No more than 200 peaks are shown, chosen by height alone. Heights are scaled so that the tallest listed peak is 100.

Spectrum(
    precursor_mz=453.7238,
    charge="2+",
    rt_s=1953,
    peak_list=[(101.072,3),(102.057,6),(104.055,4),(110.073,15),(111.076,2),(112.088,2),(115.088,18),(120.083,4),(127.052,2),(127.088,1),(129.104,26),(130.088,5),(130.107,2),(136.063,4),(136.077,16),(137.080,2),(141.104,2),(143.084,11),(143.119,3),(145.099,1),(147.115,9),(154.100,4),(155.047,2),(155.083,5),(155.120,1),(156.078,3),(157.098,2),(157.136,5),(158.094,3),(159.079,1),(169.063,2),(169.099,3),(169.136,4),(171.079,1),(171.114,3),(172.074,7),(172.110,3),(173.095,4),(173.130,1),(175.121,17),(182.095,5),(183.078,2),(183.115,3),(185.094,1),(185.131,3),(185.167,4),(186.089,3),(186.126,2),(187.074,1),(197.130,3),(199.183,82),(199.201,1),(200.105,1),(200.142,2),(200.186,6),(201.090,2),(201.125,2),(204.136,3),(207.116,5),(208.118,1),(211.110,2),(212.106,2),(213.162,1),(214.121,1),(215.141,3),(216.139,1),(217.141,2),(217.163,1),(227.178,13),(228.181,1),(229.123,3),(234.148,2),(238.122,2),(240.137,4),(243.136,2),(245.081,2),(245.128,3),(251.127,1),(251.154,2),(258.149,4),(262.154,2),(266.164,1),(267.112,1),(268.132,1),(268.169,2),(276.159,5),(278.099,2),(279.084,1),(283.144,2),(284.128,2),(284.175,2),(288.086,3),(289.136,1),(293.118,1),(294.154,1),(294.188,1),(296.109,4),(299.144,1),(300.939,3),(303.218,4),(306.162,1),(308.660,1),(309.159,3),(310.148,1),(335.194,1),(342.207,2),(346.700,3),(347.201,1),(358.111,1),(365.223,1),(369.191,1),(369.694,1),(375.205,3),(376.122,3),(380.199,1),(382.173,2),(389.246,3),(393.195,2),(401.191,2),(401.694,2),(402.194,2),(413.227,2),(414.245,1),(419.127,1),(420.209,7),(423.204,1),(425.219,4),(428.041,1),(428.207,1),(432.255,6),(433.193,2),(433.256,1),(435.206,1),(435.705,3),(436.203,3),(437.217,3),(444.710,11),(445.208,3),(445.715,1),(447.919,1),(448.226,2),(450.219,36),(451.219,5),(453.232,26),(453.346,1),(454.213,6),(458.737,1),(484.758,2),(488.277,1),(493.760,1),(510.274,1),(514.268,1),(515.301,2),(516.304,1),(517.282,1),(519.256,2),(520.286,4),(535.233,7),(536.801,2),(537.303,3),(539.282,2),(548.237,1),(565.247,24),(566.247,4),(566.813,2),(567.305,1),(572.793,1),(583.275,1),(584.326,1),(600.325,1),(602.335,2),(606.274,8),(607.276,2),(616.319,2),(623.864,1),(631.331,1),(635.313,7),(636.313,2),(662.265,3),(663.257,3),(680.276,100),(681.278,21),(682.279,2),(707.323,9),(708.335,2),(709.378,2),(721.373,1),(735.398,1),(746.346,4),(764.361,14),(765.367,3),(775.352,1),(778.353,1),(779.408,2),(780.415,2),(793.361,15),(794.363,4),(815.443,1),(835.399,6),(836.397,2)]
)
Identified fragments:
y1: 147.115
y2: 276.159
y3: 389.246
y4: 520.286
y5: 635.313
y6: 764.361
y7: 835.399
b2: 143.084
y1-H2O: 129.104
y1-NH3: 130.088
y2-H2O: 258.149
y5-H2O 2+: 309.159
y6-H2O: 746.346
a2: 115.088
E immonium: 102.057
M immonium: 104.055
y1-H2O 13C: 130.107
y5 13C: 636.313
y6 13C: 765.367
y7 13C: 836.397
Sequences that fit:
1) AAEDMLEK - high, 99%
Modifications: none; Calculated monoisotopic mass: 905.4164 Da; Explained intensity: 15%; Bond coverage: 7 of 7; Organism: Carnobacterium divergens; Observed mass: 905.433 Da

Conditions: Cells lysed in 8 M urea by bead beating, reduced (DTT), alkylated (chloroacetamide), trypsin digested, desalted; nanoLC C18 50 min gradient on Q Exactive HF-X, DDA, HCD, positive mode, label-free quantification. The digestion used trypsin. Setup: Q Exactive HF-X, HCD.